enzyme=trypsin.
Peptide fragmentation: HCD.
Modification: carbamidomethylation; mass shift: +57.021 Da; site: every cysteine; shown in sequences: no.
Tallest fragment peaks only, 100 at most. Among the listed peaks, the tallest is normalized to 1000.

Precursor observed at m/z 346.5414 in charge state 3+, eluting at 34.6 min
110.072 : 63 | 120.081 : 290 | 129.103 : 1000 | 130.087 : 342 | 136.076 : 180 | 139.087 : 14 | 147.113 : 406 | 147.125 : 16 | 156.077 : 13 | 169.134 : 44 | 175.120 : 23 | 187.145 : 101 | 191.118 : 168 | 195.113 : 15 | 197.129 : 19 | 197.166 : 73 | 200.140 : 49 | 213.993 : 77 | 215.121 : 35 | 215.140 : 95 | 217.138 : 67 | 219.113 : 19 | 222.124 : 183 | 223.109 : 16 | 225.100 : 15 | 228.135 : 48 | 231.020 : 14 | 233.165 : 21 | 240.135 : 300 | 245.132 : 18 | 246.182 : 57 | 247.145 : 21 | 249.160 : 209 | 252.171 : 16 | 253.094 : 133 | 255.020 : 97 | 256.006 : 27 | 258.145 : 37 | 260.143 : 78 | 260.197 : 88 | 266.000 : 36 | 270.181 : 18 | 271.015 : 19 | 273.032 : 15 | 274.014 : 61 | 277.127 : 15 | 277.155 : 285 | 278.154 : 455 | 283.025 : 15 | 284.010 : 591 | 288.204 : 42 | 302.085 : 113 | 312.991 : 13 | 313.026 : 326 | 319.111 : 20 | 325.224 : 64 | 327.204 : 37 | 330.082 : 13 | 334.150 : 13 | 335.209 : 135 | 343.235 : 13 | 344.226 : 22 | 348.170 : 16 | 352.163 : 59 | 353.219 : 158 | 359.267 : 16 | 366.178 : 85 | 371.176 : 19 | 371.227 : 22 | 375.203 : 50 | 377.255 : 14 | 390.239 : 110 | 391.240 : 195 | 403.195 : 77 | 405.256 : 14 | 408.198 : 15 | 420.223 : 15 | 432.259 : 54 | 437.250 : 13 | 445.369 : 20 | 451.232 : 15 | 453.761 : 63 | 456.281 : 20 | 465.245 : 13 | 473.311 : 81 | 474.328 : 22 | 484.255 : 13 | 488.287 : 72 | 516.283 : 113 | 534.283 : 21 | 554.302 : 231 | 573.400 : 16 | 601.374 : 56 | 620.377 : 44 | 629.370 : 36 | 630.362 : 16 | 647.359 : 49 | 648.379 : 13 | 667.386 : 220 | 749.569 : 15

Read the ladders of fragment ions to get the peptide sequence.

The precursor is at m/z 346.5414, its charge is 3+, and its neutral mass is 1036.602 Da.

y ions in order from the C-terminus, measured from water plus a proton (19.018):
y1 147.113: +128.095 = K
y2 278.154: +131.041 = M
y3 391.240: +113.086 = L/I
y4 554.302: +163.062 = Y
y5 667.386: +113.084 = L/I
Between the last y ion and the whole peptide (MH+): 370.22 = a gap of unknown composition

From these steps alone: [370.22 Da]LYLMK. Read L as L or I.

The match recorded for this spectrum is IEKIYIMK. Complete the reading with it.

370.22 = IEK (calculated 370.222)
Whole peptide: calculated 1036.599 Da, measured 1036.602.

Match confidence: 99%
Fragment matches:
129.103: y1-18
278.154: y2
147.113: y1
130.087: y1-17
554.302: y4
667.386: y5
391.240: y3
136.076: Y immonium
353.219: b3-18
390.239: IYI internal
215.140: a2
260.143: y2-18
453.761: y7-18^2
629.370: b5-18
371.227: b3
408.198: YIM internal
437.250: b7-18^2
343.235: a3